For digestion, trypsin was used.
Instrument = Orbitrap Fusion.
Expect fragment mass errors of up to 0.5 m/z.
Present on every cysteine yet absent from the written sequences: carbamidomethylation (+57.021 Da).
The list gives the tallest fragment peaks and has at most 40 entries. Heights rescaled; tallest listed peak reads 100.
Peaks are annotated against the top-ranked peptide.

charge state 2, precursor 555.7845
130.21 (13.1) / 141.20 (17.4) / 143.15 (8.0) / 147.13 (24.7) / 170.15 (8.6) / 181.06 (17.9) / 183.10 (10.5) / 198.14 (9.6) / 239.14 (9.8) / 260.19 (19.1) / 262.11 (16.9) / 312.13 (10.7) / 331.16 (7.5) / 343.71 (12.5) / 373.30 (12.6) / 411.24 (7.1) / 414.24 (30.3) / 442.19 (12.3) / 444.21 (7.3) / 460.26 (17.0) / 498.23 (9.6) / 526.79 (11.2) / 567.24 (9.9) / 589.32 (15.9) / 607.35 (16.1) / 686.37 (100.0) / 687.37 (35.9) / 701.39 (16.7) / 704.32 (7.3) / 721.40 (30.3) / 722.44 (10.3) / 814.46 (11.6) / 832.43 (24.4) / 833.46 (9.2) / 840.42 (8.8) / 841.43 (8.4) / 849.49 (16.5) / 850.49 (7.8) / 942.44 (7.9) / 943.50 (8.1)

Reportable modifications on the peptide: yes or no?
Yes. Modification list: oxidation on M2.

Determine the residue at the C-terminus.
It is lysine (K).

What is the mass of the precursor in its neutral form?
M = (m/z − 1.00728) × 2 = 1109.554 Da.

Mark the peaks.
y1 147.13, y2 260.19, b2 262.11, y3 373.30, y4 460.26, y5 607.35, y6-NH3 704.32, y6 721.40, y6 isotope 722.44, y7-NH3 832.43, y7-NH3 isotope 833.46, y7 849.49, y7 isotope 850.49

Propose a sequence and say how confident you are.
- NM[Oxidation]QNFSLLK, 99%

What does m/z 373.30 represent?
The peak at m/z 373.30 is assigned to y3, which represents the last 3 residues (LLK), charge 1+.

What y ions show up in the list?
y1, y2, y3, y4, y5, y6 and y7.